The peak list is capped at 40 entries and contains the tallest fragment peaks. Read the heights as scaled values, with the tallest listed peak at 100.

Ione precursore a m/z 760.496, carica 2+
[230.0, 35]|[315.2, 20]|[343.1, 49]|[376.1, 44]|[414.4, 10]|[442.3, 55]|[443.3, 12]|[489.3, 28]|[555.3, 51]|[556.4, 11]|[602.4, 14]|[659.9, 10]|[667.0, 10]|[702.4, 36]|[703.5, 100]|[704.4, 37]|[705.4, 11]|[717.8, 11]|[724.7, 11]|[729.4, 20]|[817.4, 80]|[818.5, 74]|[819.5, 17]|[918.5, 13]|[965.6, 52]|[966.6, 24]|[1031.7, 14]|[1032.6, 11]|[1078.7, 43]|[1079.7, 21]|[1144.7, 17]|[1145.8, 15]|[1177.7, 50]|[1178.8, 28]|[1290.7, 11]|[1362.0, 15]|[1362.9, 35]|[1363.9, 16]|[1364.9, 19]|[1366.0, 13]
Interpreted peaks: 376.1 y1 +K(+229.16) | 489.3 y2 +L | 602.4 y3 +L | 703.5 y4 +T | 818.5 y5 +D | 965.6 y6 +F | 1078.7 y7 +L | 1177.7 y8 +V | 343.1 b1 +(+229.16)-I | 442.3 b2 +V | 555.3 b3 +L | 702.4 b4 +F | 817.4 b5 +D | 918.5 b6 +T | 1031.7 b7 +L | 1144.7 b8 +L | 315.2 a1 | 414.4 a2 | 443.3 b2 isotope | 556.4 b3 isotope | 704.4 y4 isotope | 819.5 y5 isotope | 966.6 y6 isotope | 1032.6 b7 isotope | 1079.7 y7 isotope | 1145.8 b8 isotope | 1178.8 y8 isotope
Best hit: (+229.16)-IVLFDTLLK(+229.16) - 99%
Theoretical neutral mass: 1518.9791 Da; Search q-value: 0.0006; Source protein: CAAX prenyl protease (PCAL00307_LOCUS9643, A0A6S8U347); Protein positions: 318-326; Measured neutral mass: 1518.977 Da

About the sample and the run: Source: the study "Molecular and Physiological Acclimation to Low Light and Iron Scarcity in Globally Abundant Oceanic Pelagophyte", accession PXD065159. The sample is from Pelagomonas calceolata. Recorded for this sample: strain: CCMP1756; material: cells; medium: Aquil synthetic seawater; mixed conditions: iron replete, deplete and resupply at high and low light, day and night, plus pooled reference; fraction: 4. Enzyme: trypsin. Instrument: LTQ Orbitrap Velos, CID. Fragment masses are of low resolution, good to about 0.5 m/z.